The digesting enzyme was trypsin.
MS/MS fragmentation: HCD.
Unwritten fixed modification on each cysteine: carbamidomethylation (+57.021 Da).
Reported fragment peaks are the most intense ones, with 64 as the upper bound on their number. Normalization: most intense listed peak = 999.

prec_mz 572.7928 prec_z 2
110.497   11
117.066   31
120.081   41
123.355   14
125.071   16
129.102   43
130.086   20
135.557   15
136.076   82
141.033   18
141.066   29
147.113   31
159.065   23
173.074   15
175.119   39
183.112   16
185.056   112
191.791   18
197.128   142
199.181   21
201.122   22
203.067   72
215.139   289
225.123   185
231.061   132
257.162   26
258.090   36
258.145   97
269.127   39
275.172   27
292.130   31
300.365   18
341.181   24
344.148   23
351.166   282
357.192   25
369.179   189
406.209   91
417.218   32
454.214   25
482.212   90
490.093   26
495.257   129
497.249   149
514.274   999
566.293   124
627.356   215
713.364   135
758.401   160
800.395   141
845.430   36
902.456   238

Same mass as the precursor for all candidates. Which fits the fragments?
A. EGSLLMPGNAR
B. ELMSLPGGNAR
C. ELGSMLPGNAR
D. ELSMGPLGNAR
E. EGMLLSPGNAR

C, i.e. ELGSMLPGNAR.

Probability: 0.99
Peaks accounted for:
y1+	175.12
a2+	215.14
b2-H2O+	225.12
internal LGS	258.15
internal PGN	269.13
b4-H2O+	369.18
y4+	417.22
y5-NH3+	497.25
y5+	514.27
y6+	627.36
y7+	758.40
y8+	845.43
y9+	902.46